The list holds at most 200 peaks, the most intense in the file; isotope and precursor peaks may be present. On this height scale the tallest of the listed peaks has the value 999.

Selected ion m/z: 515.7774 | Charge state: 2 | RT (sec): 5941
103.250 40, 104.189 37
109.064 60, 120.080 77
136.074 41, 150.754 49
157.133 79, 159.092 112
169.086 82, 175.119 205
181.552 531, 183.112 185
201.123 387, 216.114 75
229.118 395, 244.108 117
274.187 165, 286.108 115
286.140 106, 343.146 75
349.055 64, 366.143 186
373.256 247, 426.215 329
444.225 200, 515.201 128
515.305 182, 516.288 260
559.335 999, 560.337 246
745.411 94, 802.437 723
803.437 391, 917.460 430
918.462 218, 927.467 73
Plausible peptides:
* LDGWWVVR | 99%
PTMs: none
Monoisotopic mass: 1029.5396 Da
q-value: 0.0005
Source protein: Neutrophil cytosol factor 1 (Ncf1, Q09014)
Protein positions: 260-267
Organism: Mus musculus
Peptide ends: one end was not made by the enzyme
Matched peaks: y1 175.119 | y2 274.187 | y3 373.256 | y4 559.335 | y5 745.411 | y6 802.437 | y7 917.460 | b2 229.118 | b3 286.140 | a2 201.123 | int(GW-28) 216.114 | int(GW) 244.108 | imm W 159.092 | y4 M+1 560.337 | y6 M+1 803.437 | y7 M+1 918.462

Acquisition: The sample was obtained from Mus musculus. Experimental condition: strain: immortalized bone-marrow-derived macrophages (iBMDM); material: cells; genotype: wild type; treatment: Pam3CSK4 priming then transfected Kdo2-lipid A (double stimulation); time: 6 h priming then 24 h transfection. The digest was prepared with trypsin. Mass spectrometer LTQ Orbitrap Elite, fragmentation HCD.